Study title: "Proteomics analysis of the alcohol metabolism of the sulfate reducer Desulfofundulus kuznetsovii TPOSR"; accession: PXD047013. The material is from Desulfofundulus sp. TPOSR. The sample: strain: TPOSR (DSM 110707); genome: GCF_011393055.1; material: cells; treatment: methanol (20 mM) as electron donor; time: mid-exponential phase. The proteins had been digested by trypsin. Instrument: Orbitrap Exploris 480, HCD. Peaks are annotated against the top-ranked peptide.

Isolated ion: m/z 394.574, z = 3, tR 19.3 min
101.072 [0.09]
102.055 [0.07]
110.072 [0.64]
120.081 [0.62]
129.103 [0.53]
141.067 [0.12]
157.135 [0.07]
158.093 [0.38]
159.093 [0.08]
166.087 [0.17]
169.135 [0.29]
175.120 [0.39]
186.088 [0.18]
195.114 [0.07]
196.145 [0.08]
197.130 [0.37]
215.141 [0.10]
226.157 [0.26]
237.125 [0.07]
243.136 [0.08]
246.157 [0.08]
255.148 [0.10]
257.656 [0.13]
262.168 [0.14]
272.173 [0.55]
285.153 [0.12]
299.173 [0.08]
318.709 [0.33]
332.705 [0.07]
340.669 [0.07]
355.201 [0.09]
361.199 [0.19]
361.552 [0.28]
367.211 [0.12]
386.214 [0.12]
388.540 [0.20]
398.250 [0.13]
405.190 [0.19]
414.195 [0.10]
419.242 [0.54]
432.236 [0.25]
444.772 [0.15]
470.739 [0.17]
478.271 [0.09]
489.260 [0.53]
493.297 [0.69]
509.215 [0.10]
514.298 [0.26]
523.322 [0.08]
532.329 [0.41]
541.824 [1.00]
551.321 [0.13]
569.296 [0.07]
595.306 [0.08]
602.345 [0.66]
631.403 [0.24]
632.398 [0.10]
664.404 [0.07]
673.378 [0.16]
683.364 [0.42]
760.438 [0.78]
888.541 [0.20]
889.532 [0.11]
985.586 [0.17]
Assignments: 175.120 (y1), 272.173 (y2), 419.242 (y3), 532.329 (y4), 760.438 (y6), 888.541 (y7), 444.772 (y7(2+)), 985.586 (y8), 493.297 (y8(2+)), 541.824 (y9(2+)), 361.552 (y9(3+)), 197.130 (b2), 551.321 (b5), 158.093 (y1-17), 255.148 (y2-17), 169.135 (a2), 523.322 (a5), 195.114 (internal-PP), 226.157 (internal-PK), 355.201 (internal-PKE), 664.404 (internal-PPKEVL), 102.055 (Imm-E), 120.081 (Imm-F)
Peptide candidates:
#1 VPPKEVLFPR, confident, 99%
Molecular formula: C57H92N14O13 | Calculated monoisotopic mass: 1180.6968 Da | Explained intensity: 50% | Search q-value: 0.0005